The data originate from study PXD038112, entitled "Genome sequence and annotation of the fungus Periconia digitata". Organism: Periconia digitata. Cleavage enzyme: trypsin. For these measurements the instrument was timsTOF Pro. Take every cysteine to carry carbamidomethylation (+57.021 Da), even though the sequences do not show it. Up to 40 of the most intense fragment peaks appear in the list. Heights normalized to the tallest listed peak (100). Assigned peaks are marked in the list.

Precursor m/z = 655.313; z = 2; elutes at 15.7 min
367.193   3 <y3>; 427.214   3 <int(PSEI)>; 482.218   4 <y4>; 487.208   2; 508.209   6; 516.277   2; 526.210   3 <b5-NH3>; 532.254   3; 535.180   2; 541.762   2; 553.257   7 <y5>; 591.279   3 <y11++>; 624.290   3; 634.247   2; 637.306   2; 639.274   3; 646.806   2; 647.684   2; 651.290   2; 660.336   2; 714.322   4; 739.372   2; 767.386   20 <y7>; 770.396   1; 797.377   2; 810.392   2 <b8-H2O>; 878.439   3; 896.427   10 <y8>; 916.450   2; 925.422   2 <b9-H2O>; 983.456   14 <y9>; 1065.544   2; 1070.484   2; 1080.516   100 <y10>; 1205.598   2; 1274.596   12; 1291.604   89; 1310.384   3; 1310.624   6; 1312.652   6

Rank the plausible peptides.
QTPSEITADYGK
Reliability: 0.99
Other candidates: none close